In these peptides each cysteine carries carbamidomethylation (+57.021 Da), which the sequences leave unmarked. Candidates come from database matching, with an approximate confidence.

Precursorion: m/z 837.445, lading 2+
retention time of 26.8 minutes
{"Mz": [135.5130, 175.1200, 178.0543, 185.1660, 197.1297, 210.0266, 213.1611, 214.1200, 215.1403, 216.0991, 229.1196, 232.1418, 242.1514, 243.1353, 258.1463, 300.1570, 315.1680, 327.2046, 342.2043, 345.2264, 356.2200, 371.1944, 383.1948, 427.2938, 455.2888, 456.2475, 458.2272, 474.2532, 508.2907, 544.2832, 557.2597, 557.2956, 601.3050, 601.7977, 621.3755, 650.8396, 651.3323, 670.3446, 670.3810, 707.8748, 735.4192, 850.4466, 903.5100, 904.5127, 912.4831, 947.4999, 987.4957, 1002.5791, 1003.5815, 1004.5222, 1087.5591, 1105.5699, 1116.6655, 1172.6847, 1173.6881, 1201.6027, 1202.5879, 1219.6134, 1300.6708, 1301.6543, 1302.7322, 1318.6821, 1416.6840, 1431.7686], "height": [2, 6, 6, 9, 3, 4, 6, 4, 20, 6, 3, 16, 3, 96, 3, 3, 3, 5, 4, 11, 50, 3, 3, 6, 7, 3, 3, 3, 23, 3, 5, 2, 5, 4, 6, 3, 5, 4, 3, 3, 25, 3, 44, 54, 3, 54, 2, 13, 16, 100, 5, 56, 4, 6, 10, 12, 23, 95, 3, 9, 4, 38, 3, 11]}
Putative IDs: {"LEIVNTGPDNIYLGR": "confident, 99%"}
Mods: none | Elemental formula: C74H120N20O24 | Calculated mass: 1672.8784 Da | Bonds covered: 13 of 14 | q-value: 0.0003 | Neutral mass: 1672.875 Da | Residues whose order the peaks leave open: L1-E2
Annotation: 175.1200 [y1]; 232.1418 [y2]; 345.2264 [y3]; 508.2907 [y4]; 621.3755 [y5]; 735.4192 [y6]; 850.4466 [y7]; 947.4999 [y8]; 474.2532 [y8^2+]; 1004.5222 [y9]; 1105.5699 [y10]; 1219.6134 [y11]; 1318.6821 [y12]; 1431.7686 [y13]; 243.1353 [b2]; 356.2200 [b3]; 455.2888 [b4]; 670.3810 [b6]; 987.4957 [y9-17]; 1087.5591 [y10-18]; 544.2832 [y10-18^2+]; 1201.6027 [y11-18]; 1202.5879 [y11-17]; 601.3050 [y11-18^2+]; 601.7977 [y11-17^2+]; 1300.6708 [y12-18]; 1301.6543 [y12-17]; 650.8396 [y12-18^2+]; 651.3323 [y12-17^2+]; 707.8748 [y13-17^2+]; 215.1403 [a2]; 427.2938 [a4]; 185.1660 [IV-28 internal]; 213.1611 [IV internal]; 214.1200 [VN internal]; 216.0991 [NT internal]; 315.1680 [VNT internal]; 327.2046 [IVN internal]; 342.2043 [EIV internal]; 456.2475 [EIVN internal]

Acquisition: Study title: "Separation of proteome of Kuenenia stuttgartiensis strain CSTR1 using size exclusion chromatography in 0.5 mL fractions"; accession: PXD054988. The specimen is from Candidatus Kuenenia stuttgartensis. Cell extract of the anammox bacterium Kuenenia stuttgartiensis strain CSTR1 was separated by size exclusion chromatography into 0.5 mL fractions. Each fraction and the crude extract were analysed by shotgun proteomics to map protein elution profiles. Conditions of this sample: run type: fraction series; strain: CSTR1; material: cell extract; extract: size exclusion fraction F3 (0.5 mL); fraction: F3. The protein sample was treated with trypsin for digestion. Fragmentation by HCD; spectra measured on Orbitrap Fusion.